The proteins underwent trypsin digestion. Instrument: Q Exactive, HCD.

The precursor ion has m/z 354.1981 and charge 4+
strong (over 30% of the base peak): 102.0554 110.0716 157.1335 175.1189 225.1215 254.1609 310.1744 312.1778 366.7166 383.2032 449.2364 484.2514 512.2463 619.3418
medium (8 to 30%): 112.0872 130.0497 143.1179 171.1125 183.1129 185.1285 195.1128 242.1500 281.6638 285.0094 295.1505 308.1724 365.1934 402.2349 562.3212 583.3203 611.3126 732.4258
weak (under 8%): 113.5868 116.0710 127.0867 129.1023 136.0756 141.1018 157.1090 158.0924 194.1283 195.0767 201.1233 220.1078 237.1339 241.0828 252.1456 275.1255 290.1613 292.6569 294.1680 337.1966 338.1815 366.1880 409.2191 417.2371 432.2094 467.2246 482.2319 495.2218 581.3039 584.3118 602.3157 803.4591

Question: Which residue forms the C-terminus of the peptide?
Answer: R, that is, arginine.

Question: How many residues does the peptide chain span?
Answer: Its length is 12 residues.

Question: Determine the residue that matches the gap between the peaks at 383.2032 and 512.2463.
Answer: Gap 129.0431: glutamate (E), residue mass 129.0426.

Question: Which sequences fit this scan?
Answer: {"RPEEVALGLHHR": "99%"}

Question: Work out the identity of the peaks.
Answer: y1 = 175.1189 | y2 = 312.1778 | y3 = 449.2364 | y3(2+) = 225.1215 | y4 = 562.3212 | y4(2+) = 281.6638 | y5 = 619.3418 | y5(2+) = 310.1744 | y6 = 732.4258 | y6(2+) = 366.7166 | y7 = 803.4591 | y7(2+) = 402.2349 | b2 = 254.1609 | b3 = 383.2032 | b4 = 512.2463 | b5 = 611.3126 | y1-H2O = 157.1090 | y1-NH3 = 158.0924 | y2-H2O = 294.1680 | y2-NH3 = 295.1505 | y3-NH3 = 432.2094 | y5-NH3 = 602.3157 | b2-NH3 = 237.1339 | b3-H2O = 365.1934 | b4-NH3 = 495.2218 | a4 = 484.2514 | a5 = 583.3203 | VA-CO internal = 143.1179 | AL-CO internal = 157.1335 | VA internal = 171.1125 | AL internal = 185.1285 | ALG internal = 242.1500 | HH internal = 275.1255 | GLH internal = 308.1724 | immonium E = 102.0554 | immonium H = 110.0716 | immonium R-NH3 = 112.0872

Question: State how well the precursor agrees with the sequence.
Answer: The expected m/z is 354.1982, making the error -0.3 ppm.